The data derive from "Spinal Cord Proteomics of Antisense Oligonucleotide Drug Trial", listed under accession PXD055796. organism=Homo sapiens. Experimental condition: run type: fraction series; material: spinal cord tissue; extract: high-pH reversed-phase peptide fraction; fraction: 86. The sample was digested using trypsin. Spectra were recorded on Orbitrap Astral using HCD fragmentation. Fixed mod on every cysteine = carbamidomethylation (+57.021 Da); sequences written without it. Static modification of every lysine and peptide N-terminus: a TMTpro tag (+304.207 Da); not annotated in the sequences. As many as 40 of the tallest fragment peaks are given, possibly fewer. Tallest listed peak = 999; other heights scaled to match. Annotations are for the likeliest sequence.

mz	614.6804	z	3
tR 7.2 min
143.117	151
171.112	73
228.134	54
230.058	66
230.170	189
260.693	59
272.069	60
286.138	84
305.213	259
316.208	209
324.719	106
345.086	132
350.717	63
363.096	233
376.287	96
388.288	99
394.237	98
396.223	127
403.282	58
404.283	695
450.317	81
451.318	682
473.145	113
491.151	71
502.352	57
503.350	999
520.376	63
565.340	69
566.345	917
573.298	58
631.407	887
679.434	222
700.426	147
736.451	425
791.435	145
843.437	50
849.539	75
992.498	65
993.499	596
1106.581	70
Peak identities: y1 = 451.318 | y2 = 566.345 | y3 = 679.434 | y4 = 736.451 | y5 = 849.539 | b1 = 404.283 | b2 = 503.350 | b3 = 631.407 | b4 = 791.435 | b6 = 993.499 | b7 = 1106.581 | a1 = 376.287 | int(LG-CO) = 143.117 | int(LG) = 171.112 | int(VQ) = 228.134 | int(DLG) = 286.138 | int(CSD-H2O) = 345.086 | int(CSD) = 363.096 | int(QCSD) = 491.151 | intact tag = 305.213
Candidates, best first:
#1 VVQCSDLGLDK (0.99)
Modified residues: only the fixed ones | Chemical formula: C67[13C]14H138N16[15N]4O25S | Precursor mass error: -1.1 ppm | Backbone bonds with an ion: 9 of 10 | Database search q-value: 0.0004 | Species: Homo sapiens | Stretches of unproven order: S5-D6